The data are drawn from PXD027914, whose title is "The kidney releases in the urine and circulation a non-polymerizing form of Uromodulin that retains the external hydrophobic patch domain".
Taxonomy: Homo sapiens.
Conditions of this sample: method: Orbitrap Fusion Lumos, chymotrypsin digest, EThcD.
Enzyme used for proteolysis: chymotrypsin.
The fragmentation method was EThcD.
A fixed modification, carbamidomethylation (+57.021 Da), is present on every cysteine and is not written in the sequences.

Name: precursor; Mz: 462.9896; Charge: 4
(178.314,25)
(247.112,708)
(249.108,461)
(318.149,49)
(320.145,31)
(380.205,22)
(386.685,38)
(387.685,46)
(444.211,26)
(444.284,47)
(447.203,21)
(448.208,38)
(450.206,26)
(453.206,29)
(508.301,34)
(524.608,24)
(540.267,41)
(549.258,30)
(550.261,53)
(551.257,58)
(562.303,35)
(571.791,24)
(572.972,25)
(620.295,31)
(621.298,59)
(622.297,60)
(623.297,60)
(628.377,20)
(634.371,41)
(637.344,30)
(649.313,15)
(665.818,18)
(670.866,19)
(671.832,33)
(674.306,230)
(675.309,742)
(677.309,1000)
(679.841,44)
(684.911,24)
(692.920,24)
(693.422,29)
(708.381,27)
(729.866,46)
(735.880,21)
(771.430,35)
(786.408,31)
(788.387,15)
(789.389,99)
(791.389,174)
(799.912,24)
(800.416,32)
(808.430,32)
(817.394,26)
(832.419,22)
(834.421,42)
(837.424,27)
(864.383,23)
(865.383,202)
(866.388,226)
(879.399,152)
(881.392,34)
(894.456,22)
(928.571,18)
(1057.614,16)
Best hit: HPQKEAENQHNKILY
Match probability: 0.90
Competing matches: n/a
PTMs: none; Elemental formula: C81H125N25O25; Precursor mass error: +0.8 ppm; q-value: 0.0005; Observed mass: 1847.929 Da; Residues the ladder does not order: H1-P2, N8-Q9
Fragment matches: 380.205 c3, 444.211 c11^3+, 508.301 c4, 524.608 c13^3+, 540.267 c9^2+, 562.303 c14^3+, 571.791 z9^2+, 634.371 z5, 637.344 c5, 665.818 c11^2+, 671.832 z11^2+, 679.841 y11^2+, 708.381 c6, 729.866 c12^2+, 735.880 z12^2+, 771.430 z6, 786.408 c13^2+, 799.912 z13^2+, 800.416 z13^2+ M+1, 837.424 c7